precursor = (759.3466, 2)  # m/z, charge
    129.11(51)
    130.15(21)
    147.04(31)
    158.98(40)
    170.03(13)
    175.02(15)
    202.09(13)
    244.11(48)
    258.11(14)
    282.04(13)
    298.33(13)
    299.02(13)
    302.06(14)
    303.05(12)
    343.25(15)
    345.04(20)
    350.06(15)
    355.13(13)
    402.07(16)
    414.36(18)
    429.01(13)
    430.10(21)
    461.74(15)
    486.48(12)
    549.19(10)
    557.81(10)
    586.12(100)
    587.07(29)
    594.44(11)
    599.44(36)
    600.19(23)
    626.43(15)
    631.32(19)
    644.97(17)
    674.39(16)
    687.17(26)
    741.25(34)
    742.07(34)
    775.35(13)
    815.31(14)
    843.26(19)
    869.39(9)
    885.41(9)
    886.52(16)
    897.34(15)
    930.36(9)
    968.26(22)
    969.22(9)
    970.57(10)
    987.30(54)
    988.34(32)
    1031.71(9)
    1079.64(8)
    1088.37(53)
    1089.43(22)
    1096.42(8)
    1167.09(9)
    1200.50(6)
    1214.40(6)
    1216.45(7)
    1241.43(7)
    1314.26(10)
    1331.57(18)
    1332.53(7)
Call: WDQTGDQTPGSTPK (confidence 0.99)
Modifications: none
Theoretical neutral mass: 1516.6794 Da
Mass error: -0.5 ppm
Bond coverage: 11 of 13
Residues the ladder does not order: P9-S11
Fragment matches: y1-18 129.11, y1 147.04, y2 244.11, b2 302.06, y3 345.04, a3 402.07, b3 430.10, y6 586.12, y6 isotope 587.07, y7 687.17, y8 815.31, y9 930.36, y10 987.30, y10 isotope 988.34, y11 1088.37, y11 isotope 1089.43, y12 1216.45, y13 1331.57, y13 isotope 1332.53

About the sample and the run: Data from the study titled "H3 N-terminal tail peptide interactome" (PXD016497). The sample analysed here came from Xenopus laevis. Experimental condition: material: egg extract; extract: biotinylated H3.3 N-terminal tail peptide pull-down, streptavidin beads. Digestion was done with trypsin. Recorded with HCD fragmentation (instrument: Orbitrap Fusion). The fragment scans are low resolution (about ±0.5 m/z).